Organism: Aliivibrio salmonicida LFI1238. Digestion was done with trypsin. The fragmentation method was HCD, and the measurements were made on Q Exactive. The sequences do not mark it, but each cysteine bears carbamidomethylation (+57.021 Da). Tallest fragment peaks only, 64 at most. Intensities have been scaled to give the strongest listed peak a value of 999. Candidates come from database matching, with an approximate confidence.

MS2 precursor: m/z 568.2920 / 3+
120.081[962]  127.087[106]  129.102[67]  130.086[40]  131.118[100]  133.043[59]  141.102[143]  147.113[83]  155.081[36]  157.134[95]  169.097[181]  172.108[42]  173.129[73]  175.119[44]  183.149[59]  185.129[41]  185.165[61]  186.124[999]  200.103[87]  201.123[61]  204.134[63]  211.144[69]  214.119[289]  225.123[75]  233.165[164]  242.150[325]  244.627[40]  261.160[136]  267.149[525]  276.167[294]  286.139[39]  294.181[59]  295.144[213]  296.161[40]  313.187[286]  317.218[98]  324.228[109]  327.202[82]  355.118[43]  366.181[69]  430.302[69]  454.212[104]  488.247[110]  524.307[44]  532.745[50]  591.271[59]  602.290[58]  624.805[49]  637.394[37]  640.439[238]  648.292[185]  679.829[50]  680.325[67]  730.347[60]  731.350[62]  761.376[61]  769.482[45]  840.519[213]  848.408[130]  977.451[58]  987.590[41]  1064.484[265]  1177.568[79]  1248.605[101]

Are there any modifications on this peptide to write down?
No modifications to list.

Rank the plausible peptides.
  NVLQAISESIGHCFK | 99%

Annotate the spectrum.
  120.081 imm(F)
  129.102 y1-H2O
  130.086 y1-NH3
  133.043 imm(C(cam))
  147.113 y1
  157.134 AI-CO internal
  172.108 QA-CO internal
  173.129 IS-CO internal
  185.129 AI internal
  186.124 a2
  200.103 QA internal
  201.123 IS internal
  214.119 b2
  242.150 LQ internal
  294.181 y2
  313.187 LQA internal
  327.202 b3
  355.118 GHC internal
  454.212 y3
  532.745 y9++
  591.271 y4
  624.805 y11++
  648.292 y5
  679.829 y12-H2O++
  680.325 y12-NH3++
  761.376 y6
  848.408 y7
  977.451 y8
  1064.484 y9
  1177.568 y10
  1248.605 y11
Likely interfering peptide: FFAQPILLGK, 2+, precursor 567.34. Ions: y2 204.134, b2 295.144, y3 317.218, b3 366.181, y4 430.302, y6 640.439